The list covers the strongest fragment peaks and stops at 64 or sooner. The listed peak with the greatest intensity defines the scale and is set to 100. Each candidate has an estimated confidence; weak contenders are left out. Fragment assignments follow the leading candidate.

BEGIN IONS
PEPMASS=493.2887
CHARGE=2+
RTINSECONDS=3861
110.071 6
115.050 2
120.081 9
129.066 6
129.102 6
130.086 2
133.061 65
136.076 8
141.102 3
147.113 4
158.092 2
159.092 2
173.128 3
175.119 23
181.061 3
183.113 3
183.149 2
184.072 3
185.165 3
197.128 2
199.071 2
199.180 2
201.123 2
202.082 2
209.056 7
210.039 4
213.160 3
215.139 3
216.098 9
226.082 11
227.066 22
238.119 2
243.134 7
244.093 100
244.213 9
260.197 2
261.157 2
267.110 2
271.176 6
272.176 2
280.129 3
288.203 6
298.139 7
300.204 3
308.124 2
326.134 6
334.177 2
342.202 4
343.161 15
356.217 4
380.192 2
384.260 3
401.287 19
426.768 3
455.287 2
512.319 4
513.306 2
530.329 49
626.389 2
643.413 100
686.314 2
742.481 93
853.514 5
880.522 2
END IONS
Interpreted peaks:
mz,ion
158.092,y1-NH3
175.119,y1
185.165,int. VI-CO
213.160,int. VI
215.139,int. IE-CO
216.098,a2
226.082,b2-H2O
227.066,b2-NH3
243.134,int. IE
244.093,b2
271.176,y2-NH3
288.203,y2
326.134,b3-NH3
342.202,int. VIE
343.161,b3
356.217,int. IEL
384.260,y3-NH3
401.287,y3
426.768,y7-H2O++
455.287,int. VIEL
512.319,y4-H2O
513.306,y4-NH3
530.329,y4
626.389,y5-NH3
643.413,y5
742.481,y6
853.514,y7-NH3
Candidate peptides:
1. DQVIELLR (prob. 0.99)
Mods: none; Precursor error: +2.5 ppm; Bond coverage: 6 of 7; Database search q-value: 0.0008; Precursor neutral mass: 984.563 Da; Residues the ladder does not order: D1-Q2

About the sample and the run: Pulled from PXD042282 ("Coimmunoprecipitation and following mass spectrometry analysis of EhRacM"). The material is from Entamoeba histolytica HM-1:IMSS. Experimental condition: strain: HM-1:IMSS; material: trophozoites; genotype: empty vector (pEhEx-HA mock); treatment: DSP crosslinking; medium: BIS medium; extract: anti-HA co-immunoprecipitation eluate. Proteins were cut into peptides with trypsin. Measurements were performed with Orbitrap Fusion Lumos as the instrument.